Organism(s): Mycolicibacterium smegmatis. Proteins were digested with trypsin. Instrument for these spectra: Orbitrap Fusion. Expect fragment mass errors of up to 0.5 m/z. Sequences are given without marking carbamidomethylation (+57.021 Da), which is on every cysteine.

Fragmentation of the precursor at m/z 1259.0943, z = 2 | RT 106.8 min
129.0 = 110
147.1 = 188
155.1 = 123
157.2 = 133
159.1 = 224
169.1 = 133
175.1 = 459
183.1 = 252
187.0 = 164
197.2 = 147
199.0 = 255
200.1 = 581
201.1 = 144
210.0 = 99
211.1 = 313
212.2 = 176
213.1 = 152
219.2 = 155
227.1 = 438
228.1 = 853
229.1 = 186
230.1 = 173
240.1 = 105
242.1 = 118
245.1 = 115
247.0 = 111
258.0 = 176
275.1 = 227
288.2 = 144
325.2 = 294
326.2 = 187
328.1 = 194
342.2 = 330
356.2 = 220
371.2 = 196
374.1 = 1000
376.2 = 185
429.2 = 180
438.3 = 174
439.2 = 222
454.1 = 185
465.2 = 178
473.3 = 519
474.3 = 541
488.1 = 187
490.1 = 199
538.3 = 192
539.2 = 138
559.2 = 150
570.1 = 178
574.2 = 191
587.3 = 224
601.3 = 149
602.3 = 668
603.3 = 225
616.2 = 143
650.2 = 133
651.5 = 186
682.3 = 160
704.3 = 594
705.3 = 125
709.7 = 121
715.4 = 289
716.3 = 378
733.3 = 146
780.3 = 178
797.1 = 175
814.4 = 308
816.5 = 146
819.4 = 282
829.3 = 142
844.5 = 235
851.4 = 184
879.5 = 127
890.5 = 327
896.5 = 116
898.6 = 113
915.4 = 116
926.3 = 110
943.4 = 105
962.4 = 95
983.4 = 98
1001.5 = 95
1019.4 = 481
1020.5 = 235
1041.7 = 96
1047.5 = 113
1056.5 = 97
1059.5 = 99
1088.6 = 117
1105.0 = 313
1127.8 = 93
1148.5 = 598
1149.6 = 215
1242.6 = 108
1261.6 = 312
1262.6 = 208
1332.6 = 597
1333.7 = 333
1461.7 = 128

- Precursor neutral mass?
  2516.174 Da, from (m/z − 1.00728) × 2.

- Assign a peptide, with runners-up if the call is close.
    NLNPEM[Oxidation]VEIEALEEADTEWLR - 0.99

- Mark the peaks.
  {"175.1": "y1 +R", "288.2": "y2 +L", "474.3": "y3 +W", "704.3": "y5 +TE", "819.4": "y6 +D", "890.5": "y7 +A", "1019.4": "y8 +E", "1148.5": "y9 +E", "1261.6": "y10 +L", "1332.6": "y11 +A", "1461.7": "y12 +E", "1088.6": "y18++", "228.1": "b2 +NL", "342.2": "b3 +N", "439.2": "b4 +P", "715.4": "b6 +EM[Oxidation]", "814.4": "b7 +V", "943.4": "b8 +E", "1056.5": "b9 +I", "157.2": "y1-H2O", "1001.5": "y8-H2O", "211.1": "b2-NH3", "325.2": "b3-NH3", "926.3": "b8-NH3", "200.1": "a2", "915.4": "a8", "159.1": "imm W", "705.3": "y5 13C", "1020.5": "y8 13C", "1149.6": "y9 13C", "1262.6": "y10 13C", "1333.7": "y11 13C"}

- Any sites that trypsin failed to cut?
  Missed cleavages: none.

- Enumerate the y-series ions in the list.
  y1, y2, y3, y5, y6, y7, y8, y9, y10, y11, y12 and y18.